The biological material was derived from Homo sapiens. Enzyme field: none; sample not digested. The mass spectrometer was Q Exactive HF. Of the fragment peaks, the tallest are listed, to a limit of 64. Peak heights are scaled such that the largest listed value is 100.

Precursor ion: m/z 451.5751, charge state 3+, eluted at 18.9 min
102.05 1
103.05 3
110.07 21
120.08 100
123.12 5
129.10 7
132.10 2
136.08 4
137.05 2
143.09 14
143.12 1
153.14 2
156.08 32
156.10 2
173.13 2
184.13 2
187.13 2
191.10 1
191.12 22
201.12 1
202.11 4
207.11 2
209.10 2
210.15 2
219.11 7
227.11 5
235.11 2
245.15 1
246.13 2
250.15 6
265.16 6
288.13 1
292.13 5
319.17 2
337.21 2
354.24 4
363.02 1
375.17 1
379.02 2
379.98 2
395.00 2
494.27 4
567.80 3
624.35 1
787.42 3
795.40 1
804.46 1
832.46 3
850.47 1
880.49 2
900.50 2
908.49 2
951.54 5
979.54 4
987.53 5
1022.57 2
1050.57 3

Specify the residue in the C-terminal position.
Histidine, written H.

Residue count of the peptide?
Number of residues: 11.

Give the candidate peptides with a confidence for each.
FAFSLYRQLAH
Certainty: confident

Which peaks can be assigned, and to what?
120.08 (immonium F); 156.08 (y1); 191.12 (a2); 110.07 (immonium H); 219.11 (b2); 987.53 (y8); 227.11 (y2); 136.08 (immonium Y); 494.27 (y8++); 787.42 (y6); 567.80 (y9++); 900.50 (y7); 173.13 (int SL-CO); 207.11 (int FS-CO); 209.10 (y2-H2O); 235.11 (int FS); 624.35 (y5); 201.12 (int SL)

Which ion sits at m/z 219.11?
The signal at m/z 219.11 is annotated b2: the first 2 residues (FA), charge 1+.

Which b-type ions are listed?
b2.

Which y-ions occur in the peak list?
y1, y2, y5, y6, y7, y8 and y9.